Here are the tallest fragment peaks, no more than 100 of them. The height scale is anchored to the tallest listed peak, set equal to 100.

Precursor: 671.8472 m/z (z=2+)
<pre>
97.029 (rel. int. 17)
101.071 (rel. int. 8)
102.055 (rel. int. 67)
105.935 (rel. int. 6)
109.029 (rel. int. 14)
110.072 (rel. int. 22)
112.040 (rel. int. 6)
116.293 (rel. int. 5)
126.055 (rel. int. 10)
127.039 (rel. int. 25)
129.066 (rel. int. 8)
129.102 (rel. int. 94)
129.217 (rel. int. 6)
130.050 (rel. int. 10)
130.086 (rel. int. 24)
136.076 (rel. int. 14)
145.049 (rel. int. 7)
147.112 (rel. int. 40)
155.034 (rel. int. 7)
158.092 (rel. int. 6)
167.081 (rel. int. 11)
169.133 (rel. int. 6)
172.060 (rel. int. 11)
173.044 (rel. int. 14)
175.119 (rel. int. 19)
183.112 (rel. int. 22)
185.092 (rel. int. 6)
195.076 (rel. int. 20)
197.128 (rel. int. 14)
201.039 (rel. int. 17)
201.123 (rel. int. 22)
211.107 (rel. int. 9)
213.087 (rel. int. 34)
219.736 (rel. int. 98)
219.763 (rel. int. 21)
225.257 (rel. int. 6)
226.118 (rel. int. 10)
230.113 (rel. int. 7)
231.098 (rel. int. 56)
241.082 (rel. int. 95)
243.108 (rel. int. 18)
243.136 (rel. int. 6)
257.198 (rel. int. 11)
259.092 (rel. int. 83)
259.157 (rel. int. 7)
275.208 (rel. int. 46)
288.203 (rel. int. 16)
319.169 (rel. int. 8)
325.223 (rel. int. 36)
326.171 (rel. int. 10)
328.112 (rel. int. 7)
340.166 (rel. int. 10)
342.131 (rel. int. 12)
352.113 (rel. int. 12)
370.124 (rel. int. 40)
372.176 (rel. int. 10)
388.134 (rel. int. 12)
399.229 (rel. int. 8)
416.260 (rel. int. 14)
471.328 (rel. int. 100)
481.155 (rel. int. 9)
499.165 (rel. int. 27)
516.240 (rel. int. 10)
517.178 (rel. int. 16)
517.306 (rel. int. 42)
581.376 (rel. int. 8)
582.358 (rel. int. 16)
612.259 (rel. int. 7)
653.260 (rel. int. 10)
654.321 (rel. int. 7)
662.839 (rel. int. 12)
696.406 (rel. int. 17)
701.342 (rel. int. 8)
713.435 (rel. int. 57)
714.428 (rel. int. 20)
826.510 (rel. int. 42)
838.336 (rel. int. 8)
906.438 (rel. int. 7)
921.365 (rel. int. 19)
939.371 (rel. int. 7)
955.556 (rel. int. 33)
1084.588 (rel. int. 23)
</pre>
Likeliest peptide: EEEEINQPVKK, confident, 99%
Mods: none
Elemental formula: C57H95N15O22
Theoretical neutral mass: 1341.6776 Da
Mass error: +1.7 ppm
Explained intensity: 58%
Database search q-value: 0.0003
Residues whose order the peaks leave open: N6-Q7, P8-V9
Fragment matches: 101.071 [imm. Q], 102.055 [a1], 129.102 [y1-H2O], 130.086 [y1-NH3], 147.112 [y1], 169.133 [int PV-CO], 197.128 [int PV], 226.118 [int QP], 231.098 [a2], 241.082 [b2-H2O], 243.108 [int NQ], 243.136 [int EI], 257.198 [y2-H2O], 259.092 [b2], 275.208 [y2], 325.223 [int PVK], 370.124 [b3-H2O], 372.176 [int EEI], 388.134 [b3], 471.328 [y4], 499.165 [b4-H2O], 517.178 [b4], 582.358 [y5-NH3], 662.839 [p-H2O++], 696.406 [y6-NH3], 713.435 [y6], 826.510 [y7], 955.556 [y8], 1084.588 [y9]

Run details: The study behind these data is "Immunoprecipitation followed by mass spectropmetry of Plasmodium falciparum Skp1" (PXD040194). Source organism: Plasmodium falciparum 3D7. The digestion used trypsin. Spectra from Q Exactive HF, fragmentation method HCD.